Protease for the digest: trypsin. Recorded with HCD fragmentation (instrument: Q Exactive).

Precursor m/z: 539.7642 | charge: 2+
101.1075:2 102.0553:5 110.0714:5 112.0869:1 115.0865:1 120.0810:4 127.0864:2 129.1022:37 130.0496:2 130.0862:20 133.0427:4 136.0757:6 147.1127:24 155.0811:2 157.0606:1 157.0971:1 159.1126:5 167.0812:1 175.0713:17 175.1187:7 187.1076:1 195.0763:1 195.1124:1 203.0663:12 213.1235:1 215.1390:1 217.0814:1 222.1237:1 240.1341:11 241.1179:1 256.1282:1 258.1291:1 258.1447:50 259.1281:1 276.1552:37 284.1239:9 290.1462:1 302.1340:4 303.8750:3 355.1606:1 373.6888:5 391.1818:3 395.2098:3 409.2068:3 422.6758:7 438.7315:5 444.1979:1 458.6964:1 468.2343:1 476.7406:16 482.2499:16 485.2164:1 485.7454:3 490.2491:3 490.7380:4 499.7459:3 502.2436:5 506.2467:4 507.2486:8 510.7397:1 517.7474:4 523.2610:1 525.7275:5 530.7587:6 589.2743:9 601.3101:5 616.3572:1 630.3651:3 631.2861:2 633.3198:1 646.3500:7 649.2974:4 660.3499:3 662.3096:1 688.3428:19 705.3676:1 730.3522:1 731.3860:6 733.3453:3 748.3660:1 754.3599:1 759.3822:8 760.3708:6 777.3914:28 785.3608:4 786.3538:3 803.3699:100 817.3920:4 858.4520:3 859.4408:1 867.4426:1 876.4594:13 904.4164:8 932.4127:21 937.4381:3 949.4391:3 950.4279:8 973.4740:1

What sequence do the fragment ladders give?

A precursor at m/z 539.7642 with charge 2+ means a neutral mass of 1077.514 Da.

The y series goes from the C-terminus, and its starting value is water plus a proton (19.018):
y1 147.1127: +128.0949 = K
y2 276.1552: +129.0425 = E
y3 391.1818: +115.0266 = D
y4 490.2491: +99.0673 = V
y5 646.3500: +156.1009 = R
y6 777.3914: +131.0414 = M
y7 876.4594: +99.0680 = V
Gap between the last y ion and the whole peptide (MH+): 202.06 = possibly A + M, or D + S

b series from the N-terminal end, starting value H+ (1.007):
b2 203.0663: +202.0590 = possibly A + M, or D + S
b3 302.1340: +99.0677 = V
b5 589.2743: +287.1403 = possibly M + R, or T + W
b6 688.3428: +99.0685 = V
b7 803.3699: +115.0271 = D
b8 932.4127: +129.0428 = E
What remains between the final b ion and the whole peptide (MH+, less water)? 128.10 = K

The steps fix {202.0590}VMRVDEK, where a mass stands for residues that they leave open.

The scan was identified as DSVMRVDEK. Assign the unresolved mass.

202.0590 Da is DS, whose residues add up to 202.059.
Total: 1077.512 Da calculated, 1077.514 Da from the precursor.

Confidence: 99%
Peak annotations: 101.1075 (immonium K), 102.0553 (immonium E), 112.0869 (immonium R-NH3), 129.1022 (y1-H2O), 130.0862 (y1-NH3), 147.1127 (y1), 159.1126 (internal SV-CO), 175.0713 (a2), 187.1076 (internal SV), 203.0663 (b2), 258.1447 (y2-H2O), 259.1281 (y2-NH3), 276.1552 (y2), 284.1239 (b3-H2O), 302.1340 (b3), 391.1818 (y3), 438.7315 (y7^2), 482.2499 (y8^2), 490.2491 (y4), 502.2436 (internal MRVD), 530.7587 (precursor-H2O^2), 589.2743 (b5), 646.3500 (y5), 660.3499 (a6), 688.3428 (b6), 759.3822 (y6-H2O), 760.3708 (y6-NH3), 777.3914 (y6), 785.3608 (b7-H2O), 803.3699 (b7), 858.4520 (y7-H2O), 859.4408 (y7-NH3), 876.4594 (y7), 904.4164 (a8), 932.4127 (b8)